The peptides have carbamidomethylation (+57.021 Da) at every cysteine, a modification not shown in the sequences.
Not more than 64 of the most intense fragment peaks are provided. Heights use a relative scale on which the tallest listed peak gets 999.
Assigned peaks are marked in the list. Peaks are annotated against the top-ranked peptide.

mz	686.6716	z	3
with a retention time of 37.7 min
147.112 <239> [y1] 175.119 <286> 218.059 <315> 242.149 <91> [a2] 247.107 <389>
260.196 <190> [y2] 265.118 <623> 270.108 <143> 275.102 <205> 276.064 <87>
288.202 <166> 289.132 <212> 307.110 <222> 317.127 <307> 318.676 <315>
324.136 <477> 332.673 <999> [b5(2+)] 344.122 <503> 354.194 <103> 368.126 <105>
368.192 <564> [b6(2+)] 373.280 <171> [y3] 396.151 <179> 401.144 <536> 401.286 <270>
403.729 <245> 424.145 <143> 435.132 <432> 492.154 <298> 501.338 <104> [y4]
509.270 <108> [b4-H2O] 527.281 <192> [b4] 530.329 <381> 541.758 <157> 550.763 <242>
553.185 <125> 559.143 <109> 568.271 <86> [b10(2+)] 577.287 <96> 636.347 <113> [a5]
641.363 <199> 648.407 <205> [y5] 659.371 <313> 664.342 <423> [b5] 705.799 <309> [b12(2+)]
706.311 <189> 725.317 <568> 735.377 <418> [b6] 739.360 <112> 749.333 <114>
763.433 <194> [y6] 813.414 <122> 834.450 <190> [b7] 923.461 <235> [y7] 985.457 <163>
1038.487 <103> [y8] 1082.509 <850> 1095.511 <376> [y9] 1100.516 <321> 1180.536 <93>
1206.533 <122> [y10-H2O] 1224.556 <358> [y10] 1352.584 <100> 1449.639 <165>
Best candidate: [+27.9949]-QLKEHAVEGDCDFQLLK
How sure: highly likely
PTMs: formylation on the N-terminus | Molecular formula: C89H140N24O30S | Theoretical neutral mass: 2056.9888 Da | Precursor mass error: +2.0 ppm | Bond coverage: 13 of 16 | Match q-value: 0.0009 | Source protein: Alpha-2-HS-glycoprotein (AHSG, P02765) | Position in protein: 104-120 | Protein's organism: Homo sapiens | Observed mass: 2056.993 Da

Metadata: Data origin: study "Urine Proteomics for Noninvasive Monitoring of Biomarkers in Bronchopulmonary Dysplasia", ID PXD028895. The sample was prepared from Homo sapiens. Sample details: material: urine; time: within 72 hours of birth; extract: MStern Blotting tryptic digest. Cleavage enzyme: trypsin. Which instrument and fragmentation? Q Exactive and HCD.